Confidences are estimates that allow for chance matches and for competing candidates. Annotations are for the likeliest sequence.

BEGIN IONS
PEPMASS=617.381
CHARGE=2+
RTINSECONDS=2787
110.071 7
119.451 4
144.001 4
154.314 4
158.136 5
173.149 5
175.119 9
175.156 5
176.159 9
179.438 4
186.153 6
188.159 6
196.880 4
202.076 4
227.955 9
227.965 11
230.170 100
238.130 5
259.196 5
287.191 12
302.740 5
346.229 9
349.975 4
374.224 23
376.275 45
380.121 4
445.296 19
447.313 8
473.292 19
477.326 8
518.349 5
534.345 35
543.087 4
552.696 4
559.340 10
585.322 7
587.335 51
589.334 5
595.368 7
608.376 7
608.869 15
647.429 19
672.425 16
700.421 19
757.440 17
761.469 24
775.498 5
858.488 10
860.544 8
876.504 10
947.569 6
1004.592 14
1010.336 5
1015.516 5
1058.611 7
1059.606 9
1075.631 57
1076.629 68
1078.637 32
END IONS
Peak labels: 376.275 [y1], 477.326 [y2], 534.345 [y3], 647.429 [y4], 761.469 [y5], 860.544 [y6], 947.569 [y7], 287.191 [b1], 374.224 [b2], 473.292 [b3], 587.335 [b4], 700.421 [b5], 757.440 [b6], 858.488 [b7], 259.196 [a1], 346.229 [a2], 445.296 [a3], 559.340 [a4], 672.425 [a5], 608.376 [precursor-H2O++], 608.869 [precursor-NH3++], 230.170 [intact tag]
ID: (+229.16)-GSVNLGTK(+229.16), 99%
Molecular formula: C48[13C]8H98N12[15N]2O16
Theoretical neutral mass: 1232.7494 Da
Matched intensity: 57%
Cleavages seen: 7 of 7
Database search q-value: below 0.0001
Species: Drosophila melanogaster
Order not shown by the fragments: none

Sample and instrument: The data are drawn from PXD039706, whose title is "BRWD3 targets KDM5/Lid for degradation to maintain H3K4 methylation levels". Derived from Drosophila melanogaster. The sample: material: embryos; time: 18-24 h after egg laying; extract: anti-HA immunoprecipitation; mixed conditions: BRWD3-HA IP and Oregon-R control IP, 3 replicates each. Digested with trypsin. How were the spectra acquired? On Orbitrap Fusion, using HCD.